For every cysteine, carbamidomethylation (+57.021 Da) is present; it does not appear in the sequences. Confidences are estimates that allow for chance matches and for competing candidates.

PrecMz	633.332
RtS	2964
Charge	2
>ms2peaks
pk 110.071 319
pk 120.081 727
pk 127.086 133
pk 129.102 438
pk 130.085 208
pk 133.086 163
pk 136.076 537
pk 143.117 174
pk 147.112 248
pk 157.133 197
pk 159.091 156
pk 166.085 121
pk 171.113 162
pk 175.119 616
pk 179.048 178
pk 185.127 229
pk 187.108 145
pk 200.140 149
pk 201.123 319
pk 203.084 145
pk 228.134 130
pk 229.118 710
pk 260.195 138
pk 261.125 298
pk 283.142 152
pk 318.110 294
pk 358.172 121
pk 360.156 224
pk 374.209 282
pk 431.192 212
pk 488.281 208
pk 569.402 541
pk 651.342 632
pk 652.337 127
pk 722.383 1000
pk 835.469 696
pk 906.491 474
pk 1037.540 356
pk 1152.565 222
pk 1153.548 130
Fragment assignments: 722.383 = y6 | 229.118 = b2 | 835.469 = y7 | 651.342 = y5 | 175.119 = y1 | 136.076 = Y immonium | 906.491 = y8 | 1037.540 = y9 | 201.123 = a2 | 318.110 = internal DMA | 185.127 = internal AL | 360.156 = b3 | 1152.565 = y10 | 431.192 = b4 | 488.281 = y4 | 157.133 = internal AL-CO | 203.084 = internal MA | 358.172 = y3-NH3
Likeliest peptide: IDMALAYIAER
Estimated probability: 0.99
Formula: C56H92N14O17S; Theoretical neutral mass: 1264.6486 Da; Bond coverage: 8 of 10; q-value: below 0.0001; Precursor neutral mass: 1264.649 Da

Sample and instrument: The digest was prepared with trypsin. Peptides were fragmented with HCD and the spectra were recorded on Q Exactive.